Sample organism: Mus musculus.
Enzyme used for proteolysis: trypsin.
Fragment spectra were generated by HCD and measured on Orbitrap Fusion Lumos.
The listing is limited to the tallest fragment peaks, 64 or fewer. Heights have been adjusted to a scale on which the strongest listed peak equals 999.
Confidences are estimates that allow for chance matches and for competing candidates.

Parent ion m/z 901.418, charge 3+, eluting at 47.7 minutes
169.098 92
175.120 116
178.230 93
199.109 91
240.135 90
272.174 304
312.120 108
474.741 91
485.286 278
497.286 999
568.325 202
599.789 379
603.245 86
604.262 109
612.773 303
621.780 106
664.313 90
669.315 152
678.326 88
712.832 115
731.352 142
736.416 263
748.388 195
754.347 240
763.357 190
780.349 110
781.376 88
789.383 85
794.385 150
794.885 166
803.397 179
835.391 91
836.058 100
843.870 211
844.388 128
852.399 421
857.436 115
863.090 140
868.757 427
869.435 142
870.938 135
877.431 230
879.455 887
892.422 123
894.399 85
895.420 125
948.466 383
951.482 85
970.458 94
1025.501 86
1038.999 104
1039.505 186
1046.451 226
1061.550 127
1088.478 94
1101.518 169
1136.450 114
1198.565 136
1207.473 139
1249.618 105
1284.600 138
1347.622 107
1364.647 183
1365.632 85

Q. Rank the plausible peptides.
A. TPSELHNDNFSLSTIAEGS(ph)HPNVR (almost certain)

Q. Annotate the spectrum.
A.
y1 175.120
b2 199.109
y9-H3PO4^2+ 474.741
y4 485.286
b11-H2O^2+ 612.773
b11^2+ 621.780
b12-H2O^2+ 669.315
b12^2+ 678.326
b13-H2O^2+ 712.832
y7-H3PO4 748.388
b14-H2O^2+ 763.357
prec-H3PO4^3+ 868.757
y8-H3PO4 877.431
b8 894.399
prec-H2O^3+ 895.420
y9-H3PO4 948.466
y18-H3PO4^2+ 970.458
y19-H3PO4^2+ 1038.999
y19-H3PO4^2+ iso1 1039.505
y9 1046.451
y10-H3PO4 1061.550
y12 1347.622

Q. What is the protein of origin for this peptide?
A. Chondroitin sulfate proteoglycan 5 (Cspg5, Q71M36), residues 465 to 488.

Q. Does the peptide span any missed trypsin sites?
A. None were missed.

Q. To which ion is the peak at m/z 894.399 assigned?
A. m/z: 894.399 | Ion: b8 | Description: the first 8 residues (TPSELHND), charge 1+

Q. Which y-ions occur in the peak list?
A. y1, y4, y9 and y12.